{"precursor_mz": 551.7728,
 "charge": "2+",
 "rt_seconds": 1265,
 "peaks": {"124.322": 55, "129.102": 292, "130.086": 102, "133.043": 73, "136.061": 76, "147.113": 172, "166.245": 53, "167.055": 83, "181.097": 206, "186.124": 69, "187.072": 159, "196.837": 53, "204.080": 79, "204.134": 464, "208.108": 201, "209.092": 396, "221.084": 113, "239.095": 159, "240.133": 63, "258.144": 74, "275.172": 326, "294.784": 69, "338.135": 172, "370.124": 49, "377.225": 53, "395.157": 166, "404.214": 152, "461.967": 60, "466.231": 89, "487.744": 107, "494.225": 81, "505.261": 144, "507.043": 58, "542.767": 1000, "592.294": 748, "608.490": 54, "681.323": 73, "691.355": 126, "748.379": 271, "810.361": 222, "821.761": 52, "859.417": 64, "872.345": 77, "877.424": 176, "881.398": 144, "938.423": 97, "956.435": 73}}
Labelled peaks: y1-H2O+ (129.10), y1-NH3+ (130.09), y1+ (147.11), y2-H2O+ (186.12), internal-EG (187.07), y2+ (204.13), b2-H2O+ (208.11), b2-NH3+ (209.09), y3-NH3+ (258.14), y3+ (275.17), b3-NH3+ (338.14), b4-NH3+ (395.16), y4+ (404.21), y10++ (487.74), b5-NH3+ (494.23), y5+ (505.26), p-H2O++ (542.77), y6+ (592.29), b7-H2O+ (681.32), y8+ (748.38), b8-H2O+ (810.36), y9-H2O+ (859.42), y9+ (877.42), b9-H2O+ (881.40), b10-H2O+ (938.42), b10+ (956.44)
Proposed sequence: QPEGVSTEAGK
Match confidence: 99%
Modified residues: none; Chemical formula: C45H75N13O19; Theoretical neutral mass: 1101.5302 Da; Precursor error: +0.8 ppm; Share of listed intensity explained: 78%

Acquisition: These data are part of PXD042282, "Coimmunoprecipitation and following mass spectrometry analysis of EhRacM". The sample originates from Entamoeba histolytica HM-1:IMSS. The sample: strain: HM-1:IMSS; material: trophozoites; genotype: HA-EhRacM overexpression; treatment: DSP crosslinking; medium: BIS medium; extract: anti-HA co-immunoprecipitation eluate. The protease used was trypsin. The instrument in this experiment was Orbitrap Fusion Lumos.